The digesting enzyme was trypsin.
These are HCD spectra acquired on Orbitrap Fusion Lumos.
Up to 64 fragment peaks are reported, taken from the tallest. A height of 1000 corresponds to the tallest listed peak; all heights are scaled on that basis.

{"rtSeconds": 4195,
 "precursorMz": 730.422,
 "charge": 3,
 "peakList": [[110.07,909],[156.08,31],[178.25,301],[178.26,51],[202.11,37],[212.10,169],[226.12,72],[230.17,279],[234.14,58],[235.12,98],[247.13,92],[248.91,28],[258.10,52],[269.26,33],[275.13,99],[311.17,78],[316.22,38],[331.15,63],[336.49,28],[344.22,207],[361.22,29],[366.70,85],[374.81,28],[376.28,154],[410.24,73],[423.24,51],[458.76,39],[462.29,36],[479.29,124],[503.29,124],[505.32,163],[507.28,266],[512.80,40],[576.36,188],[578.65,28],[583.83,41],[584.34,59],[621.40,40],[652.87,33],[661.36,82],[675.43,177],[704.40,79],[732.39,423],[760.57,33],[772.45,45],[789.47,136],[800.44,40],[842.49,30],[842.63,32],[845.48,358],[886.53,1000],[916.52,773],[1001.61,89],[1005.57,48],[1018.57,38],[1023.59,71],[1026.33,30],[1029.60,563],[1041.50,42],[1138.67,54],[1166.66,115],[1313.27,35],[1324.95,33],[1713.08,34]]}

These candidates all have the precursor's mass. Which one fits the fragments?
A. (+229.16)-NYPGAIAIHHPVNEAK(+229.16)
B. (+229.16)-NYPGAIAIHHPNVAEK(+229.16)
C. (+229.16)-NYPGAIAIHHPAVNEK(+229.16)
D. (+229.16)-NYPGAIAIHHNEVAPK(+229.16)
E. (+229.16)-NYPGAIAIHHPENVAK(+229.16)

B; (+229.16)-NYPGAIAIHHPNVAEK(+229.16).

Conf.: 99%
Fragment ions:
ion	m/z
y6	886.53
Imm-H	110.07
b7	916.52
b8	1029.60
b5	732.39
b6	845.48
whole tag	230.17
b2	507.28
b1	344.22
y3	576.36
y4	675.43
internal PN	212.10
y2	505.32
y1	376.28
y5	789.47
a2	479.29
y7-H2O++	503.29
b9	1166.66
internal HH	275.13
internal HP	235.12
internal HH-CO	247.13
a8	1001.61
b4	661.36
a5	704.40
internal PNV	311.17
internal PGAIA	410.24
internal PGA	226.12
y7	1023.59
a9	1138.67
y7-H2O	1005.57
y5-NH3	772.45
b9++	583.83
a1	316.22